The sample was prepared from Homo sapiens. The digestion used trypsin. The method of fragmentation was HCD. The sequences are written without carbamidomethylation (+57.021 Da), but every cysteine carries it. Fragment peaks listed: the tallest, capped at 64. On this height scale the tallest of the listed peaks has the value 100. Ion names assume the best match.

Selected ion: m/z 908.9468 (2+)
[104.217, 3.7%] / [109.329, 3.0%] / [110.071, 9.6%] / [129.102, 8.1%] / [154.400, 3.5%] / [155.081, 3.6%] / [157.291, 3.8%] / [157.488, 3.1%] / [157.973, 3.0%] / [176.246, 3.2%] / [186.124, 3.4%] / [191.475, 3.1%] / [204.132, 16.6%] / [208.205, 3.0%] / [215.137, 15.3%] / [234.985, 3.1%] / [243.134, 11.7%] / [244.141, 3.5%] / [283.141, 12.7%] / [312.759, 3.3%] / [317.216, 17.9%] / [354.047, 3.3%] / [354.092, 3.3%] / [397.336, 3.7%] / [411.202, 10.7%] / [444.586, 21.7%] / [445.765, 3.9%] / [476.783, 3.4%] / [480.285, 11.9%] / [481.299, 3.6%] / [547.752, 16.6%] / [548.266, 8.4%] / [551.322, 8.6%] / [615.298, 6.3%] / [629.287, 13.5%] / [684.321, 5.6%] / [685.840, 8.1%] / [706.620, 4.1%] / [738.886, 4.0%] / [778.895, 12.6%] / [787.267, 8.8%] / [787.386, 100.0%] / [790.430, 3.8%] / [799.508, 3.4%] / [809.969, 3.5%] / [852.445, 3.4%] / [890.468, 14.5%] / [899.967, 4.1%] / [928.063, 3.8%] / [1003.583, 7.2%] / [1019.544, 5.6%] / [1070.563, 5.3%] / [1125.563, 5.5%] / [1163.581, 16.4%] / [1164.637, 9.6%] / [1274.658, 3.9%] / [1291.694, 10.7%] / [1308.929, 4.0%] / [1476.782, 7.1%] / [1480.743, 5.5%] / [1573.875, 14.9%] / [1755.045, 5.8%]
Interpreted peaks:
110.07  H immonium
129.10  y1-18
155.08  PG internal
186.12  y2-18
204.13  y2
215.14  a2
243.13  b2
283.14  PGQ internal
317.22  y3
480.29  y4
551.32  y5
778.90  y14-17^2
787.39  y14^2
890.47  y8
1163.58  y10
Peptide call: LEPGQQCLTTHAYLGK via the M+1 peak [90%]
PTMs: only the fixed ones; Molecular formula: C79H126N22O25S; Theoretical neutral mass: 1814.8985 Da; Bond coverage: 7 of 15; Measured neutral mass: 1815.879 Da (M+1 peak); Order taken from the database: L1-E2, P3-Q6, C7-L8, T9-H11, G15-K16